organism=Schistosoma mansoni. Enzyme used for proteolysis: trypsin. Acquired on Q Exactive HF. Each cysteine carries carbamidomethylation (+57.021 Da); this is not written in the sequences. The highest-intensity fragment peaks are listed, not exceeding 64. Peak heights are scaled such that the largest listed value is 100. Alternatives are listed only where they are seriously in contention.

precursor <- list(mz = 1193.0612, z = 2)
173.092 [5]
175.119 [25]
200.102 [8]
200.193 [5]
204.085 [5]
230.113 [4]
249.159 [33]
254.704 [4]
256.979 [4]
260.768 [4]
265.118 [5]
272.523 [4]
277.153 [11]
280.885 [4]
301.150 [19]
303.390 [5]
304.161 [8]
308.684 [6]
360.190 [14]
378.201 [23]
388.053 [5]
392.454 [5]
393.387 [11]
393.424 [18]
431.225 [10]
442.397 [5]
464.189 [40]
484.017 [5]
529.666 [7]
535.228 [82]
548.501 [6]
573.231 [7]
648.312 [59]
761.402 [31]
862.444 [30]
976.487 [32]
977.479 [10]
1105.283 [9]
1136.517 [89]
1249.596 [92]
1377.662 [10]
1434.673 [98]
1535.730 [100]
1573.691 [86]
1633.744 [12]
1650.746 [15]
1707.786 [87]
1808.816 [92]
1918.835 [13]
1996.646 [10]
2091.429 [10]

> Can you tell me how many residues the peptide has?
21 residues.

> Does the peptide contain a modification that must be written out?
No reportable modification.

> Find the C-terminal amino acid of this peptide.
Arginine, written R.

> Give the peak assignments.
{"y13": 1535.730, "y12": 1434.673, "y16": 1808.816, "b12": 1249.596, "b11": 1136.517, "y15": 1707.786, "y4": 535.228, "y5": 648.312, "y3": 464.189, "a2": 249.159, "y8": 976.487, "y6": 761.402, "y7": 862.444, "y1": 175.119, "b3": 378.201, "int TAQ": 301.150, "y14": 1650.746, "b3-H2O": 360.190, "y14-NH3": 1633.744, "b2": 277.153, "y11": 1377.662, "b4-H2O": 431.225, "y2": 304.161, "int AQ": 200.102, "int YT": 265.118, "int TA": 173.092, "int QT": 230.113}

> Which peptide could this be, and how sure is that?
IYTAQTGDTGQLCNTLLACER
Match probability: 0.99

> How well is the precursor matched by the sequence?
A theoretical m/z of 1193.0623 puts the error at -0.9 ppm.

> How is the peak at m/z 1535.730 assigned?
It is y13 at m/z 1535.730: the last 13 residues (TGQLCNTLLACER), charge 1+.

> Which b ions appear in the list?
b2, b3, b11 and b12.

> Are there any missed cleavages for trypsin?
Zero.